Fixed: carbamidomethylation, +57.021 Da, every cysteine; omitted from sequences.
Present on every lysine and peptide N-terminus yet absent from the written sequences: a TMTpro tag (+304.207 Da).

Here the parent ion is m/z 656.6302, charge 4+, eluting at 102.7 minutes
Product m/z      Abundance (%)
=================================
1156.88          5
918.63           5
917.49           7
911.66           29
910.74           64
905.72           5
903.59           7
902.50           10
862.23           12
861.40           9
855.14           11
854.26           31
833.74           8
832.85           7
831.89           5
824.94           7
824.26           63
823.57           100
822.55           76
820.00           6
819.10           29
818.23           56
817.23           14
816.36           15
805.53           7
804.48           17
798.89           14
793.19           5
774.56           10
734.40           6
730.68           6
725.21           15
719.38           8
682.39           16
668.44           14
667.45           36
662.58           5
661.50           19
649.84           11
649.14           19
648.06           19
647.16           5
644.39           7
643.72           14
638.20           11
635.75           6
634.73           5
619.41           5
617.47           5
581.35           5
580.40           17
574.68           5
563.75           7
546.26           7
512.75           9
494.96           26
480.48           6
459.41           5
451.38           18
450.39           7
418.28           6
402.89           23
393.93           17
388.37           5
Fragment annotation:
- 451.38: y(1)+
- 580.40: y(2)+
- 667.45: y(3)+
- 804.48: y(4)+
- 402.89: y(4)++
- 917.49: y(5)+
- 459.41: y(5)++
- 494.96: y(6)++
- 512.75: y(8)+++
- 861.40: y(10)++
- 418.28: b(1)+
- 661.50: b(3)+
- 774.56: b(4)+
- 902.50: b(5)+
- 818.23: b(9)++
- 854.26: b(10)++
- 910.74: b(11)++
- 682.39: b(13)+++
- 725.21: b(14)+++
- 824.26: y(9)-H2O++
- 644.39: b(3)-NH3+
- 581.35: y(2)+ isotope
- 662.58: b(3)+ isotope
- 668.44: y(3)+ isotope
- 805.53: y(4)+ isotope
- 903.59: b(5)+ isotope
- 918.63: y(5)+ isotope
Leading candidate: LQDLQGEKDALHSEK (prob. 0.99)
Precursor mass error: +4.5 ppm
Bonds covered: 11 of 14
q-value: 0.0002
Precursor neutral mass: 2622.492 Da

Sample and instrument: Sample source (organism): Homo sapiens. Sample details: strain: HEK293A; material: cells; extract: streptavidin pulldown of biotinylated proteins; multiplexed conditions: Galphaq(Q209L)-TurboID, Galphaq(wild type)-TurboID, TurboID-CaaX control. Protein cleavage by trypsin. MS/MS on Orbitrap Fusion, fragmentation by CID. Fragment masses are of low resolution, good to about 0.5 m/z.